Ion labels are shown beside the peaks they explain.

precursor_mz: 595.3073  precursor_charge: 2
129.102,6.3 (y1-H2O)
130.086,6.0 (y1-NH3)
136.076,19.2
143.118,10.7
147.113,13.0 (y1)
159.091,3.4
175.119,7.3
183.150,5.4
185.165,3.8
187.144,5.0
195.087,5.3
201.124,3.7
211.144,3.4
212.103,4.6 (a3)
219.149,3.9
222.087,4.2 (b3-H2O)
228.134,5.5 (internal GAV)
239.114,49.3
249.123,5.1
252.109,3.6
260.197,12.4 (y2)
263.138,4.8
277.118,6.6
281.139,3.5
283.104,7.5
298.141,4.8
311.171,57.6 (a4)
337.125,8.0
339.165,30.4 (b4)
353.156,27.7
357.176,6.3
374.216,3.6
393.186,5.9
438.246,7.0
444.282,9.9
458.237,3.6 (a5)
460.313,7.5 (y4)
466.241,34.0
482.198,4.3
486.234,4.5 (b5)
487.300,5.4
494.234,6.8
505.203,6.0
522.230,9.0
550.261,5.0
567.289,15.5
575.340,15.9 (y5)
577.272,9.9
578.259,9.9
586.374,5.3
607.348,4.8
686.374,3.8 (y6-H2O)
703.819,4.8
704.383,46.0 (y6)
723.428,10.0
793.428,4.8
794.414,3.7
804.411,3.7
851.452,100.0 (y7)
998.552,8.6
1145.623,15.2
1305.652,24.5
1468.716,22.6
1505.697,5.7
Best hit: [-17.0265]-QGAVFEDSILK (firm)
Chemical formula: C54H84N12O18
Explained intensity: 42%
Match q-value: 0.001
Residues whose order the peaks leave open: Q1-V4, S8-I9

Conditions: Source organism: Arabidopsis thaliana. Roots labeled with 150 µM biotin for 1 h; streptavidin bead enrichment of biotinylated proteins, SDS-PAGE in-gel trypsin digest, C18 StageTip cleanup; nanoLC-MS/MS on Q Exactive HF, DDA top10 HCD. Conditions of this sample: strain: Col-0; material: root; treatment: biotin 150 µM, 1 h; extract: streptavidin pull-down of biotinylated proteins. Digestion: trypsin. Tandem mass spectra were obtained on Q Exactive HF. Charge deconvolution was applied to those fragments whose charge was readable.